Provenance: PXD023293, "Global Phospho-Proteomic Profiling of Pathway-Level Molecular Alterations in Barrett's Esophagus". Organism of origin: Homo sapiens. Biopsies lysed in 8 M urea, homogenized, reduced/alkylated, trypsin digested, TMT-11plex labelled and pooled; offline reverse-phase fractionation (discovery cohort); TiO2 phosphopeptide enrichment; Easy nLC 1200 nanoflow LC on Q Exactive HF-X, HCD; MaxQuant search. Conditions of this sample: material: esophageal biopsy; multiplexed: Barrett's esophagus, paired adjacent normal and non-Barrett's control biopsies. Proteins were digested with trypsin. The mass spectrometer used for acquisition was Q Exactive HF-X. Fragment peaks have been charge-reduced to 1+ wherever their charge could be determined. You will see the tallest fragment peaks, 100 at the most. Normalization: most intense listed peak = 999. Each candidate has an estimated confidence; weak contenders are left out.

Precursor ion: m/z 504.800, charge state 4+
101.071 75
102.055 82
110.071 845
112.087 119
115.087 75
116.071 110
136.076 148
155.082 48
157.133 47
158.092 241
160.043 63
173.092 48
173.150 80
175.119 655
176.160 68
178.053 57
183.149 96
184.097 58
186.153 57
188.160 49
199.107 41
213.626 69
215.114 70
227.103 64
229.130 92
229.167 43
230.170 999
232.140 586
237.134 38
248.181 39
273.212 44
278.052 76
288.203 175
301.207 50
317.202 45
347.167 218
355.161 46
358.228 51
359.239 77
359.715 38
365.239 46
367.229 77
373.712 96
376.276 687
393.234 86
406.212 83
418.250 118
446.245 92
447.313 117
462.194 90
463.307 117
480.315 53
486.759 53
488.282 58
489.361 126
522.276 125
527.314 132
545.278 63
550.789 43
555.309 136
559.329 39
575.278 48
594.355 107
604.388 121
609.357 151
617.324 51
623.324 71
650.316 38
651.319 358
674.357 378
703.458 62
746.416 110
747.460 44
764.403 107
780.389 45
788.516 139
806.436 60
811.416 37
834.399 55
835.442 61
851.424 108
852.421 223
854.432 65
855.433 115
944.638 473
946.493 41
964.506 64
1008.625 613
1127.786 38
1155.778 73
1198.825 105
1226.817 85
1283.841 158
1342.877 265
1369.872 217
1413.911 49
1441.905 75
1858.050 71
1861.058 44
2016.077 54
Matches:
1. (+229.16)-K(+229.16)K(+229.16)GPGAGSALDDGR [near certain]
Elemental formula: C78[13C]12H153N22[15N]3O26; Matched intensity: 27%; Backbone bonds with an ion: 8 of 13; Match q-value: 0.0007; Protein's organism: Homo sapiens; Order taken from the database: K1-G5, S8-A9
Peak assignments:
175.119 y1
232.140 y2
347.167 y3
462.194 y4
575.278 y5
1155.778 b5
1226.817 b6
1283.841 b7
1441.905 b9
158.092 y1-NH3
215.114 y2-NH3
1127.786 a5
1198.825 a6
1413.911 a9
112.087 imm(R-NH3)
230.170 cleaved tag